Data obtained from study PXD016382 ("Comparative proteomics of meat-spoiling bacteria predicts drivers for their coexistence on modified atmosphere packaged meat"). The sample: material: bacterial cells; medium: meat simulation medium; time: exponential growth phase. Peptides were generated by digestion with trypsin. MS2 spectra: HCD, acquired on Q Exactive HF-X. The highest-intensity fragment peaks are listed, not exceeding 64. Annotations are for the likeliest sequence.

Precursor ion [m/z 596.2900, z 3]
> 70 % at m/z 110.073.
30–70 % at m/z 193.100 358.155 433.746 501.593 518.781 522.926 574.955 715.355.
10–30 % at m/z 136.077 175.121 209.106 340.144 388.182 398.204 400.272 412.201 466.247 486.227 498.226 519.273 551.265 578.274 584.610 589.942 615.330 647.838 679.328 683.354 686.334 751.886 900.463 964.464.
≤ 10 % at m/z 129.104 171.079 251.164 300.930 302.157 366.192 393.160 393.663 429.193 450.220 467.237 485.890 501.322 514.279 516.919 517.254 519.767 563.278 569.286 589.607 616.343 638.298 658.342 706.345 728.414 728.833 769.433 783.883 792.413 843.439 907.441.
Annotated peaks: 175.121 (y1+), 450.220 (y3+), 578.274 (y4+), 679.328 (y5+), 792.413 (y6+), 907.441 (y7+), 964.464 (y8+), 551.265 (y9++), 715.355 (y13++), 783.883 (y14++), 522.926 (y14+++), 358.155 (b3+), 429.193 (b4+), 686.334 (b7+), 412.201 (b8++), 498.226 (b10++), 514.279 (y4-CH4SO+), 615.330 (y5-CH4SO+), 728.414 (y6-CH4SO+), 843.439 (y7-CH4SO+), 900.463 (y8-CH4SO+), 683.354 (y13-CH4SO++), 706.345 (y13-H2O++), 751.886 (y14-CH4SO++), 340.144 (b3-H2O+), 193.100 (a2+), 658.342 (a7+), 574.955 (p-CH4SO+++), 209.106 (internal-HA), 110.073 (imm H), 136.077 (imm Y)
Putative peptide: GYHASGLHGDLTQQM[+15.9949]R
Certainty: confident, 99%
Mods: oxidation on M15 | Precursor mass error: +14.8 ppm | Matched intensity: 60% | Bond coverage: 11 of 15 | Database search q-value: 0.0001